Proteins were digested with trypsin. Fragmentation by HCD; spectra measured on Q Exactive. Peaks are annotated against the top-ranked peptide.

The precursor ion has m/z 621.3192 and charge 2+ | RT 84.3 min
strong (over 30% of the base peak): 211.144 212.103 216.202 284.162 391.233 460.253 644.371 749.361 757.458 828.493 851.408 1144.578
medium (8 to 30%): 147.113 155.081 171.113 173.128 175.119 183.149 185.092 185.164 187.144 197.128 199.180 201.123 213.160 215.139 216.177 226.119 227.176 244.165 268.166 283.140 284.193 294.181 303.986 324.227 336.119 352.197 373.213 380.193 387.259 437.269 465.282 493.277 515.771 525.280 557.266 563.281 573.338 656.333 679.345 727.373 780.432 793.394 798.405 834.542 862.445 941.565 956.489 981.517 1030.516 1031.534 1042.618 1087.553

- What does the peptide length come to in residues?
  Its length is 12 residues.

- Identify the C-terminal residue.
  Lysine, i.e. K.

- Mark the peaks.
  147.113 y1
155.081 b2
212.103 b3
226.119 int GPA
283.140 int GGPA
294.181 y2
352.197 a5
380.193 b5
391.233 y3
465.282 a6
493.277 b6
515.771 y9^2+
525.280 int PALWG
563.281 y5
749.361 y6
851.408 b9
862.445 y7
1087.553 y10
1144.578 y11

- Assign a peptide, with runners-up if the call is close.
  PGGPALWGDPFK, probability 0.99

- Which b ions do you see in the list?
  b2, b3, b5, b6 and b9.

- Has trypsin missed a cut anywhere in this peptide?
  No.

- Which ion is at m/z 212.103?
  The peak at m/z 212.103 belongs to b3, i.e. the first 3 residues (PGG), charge 1+.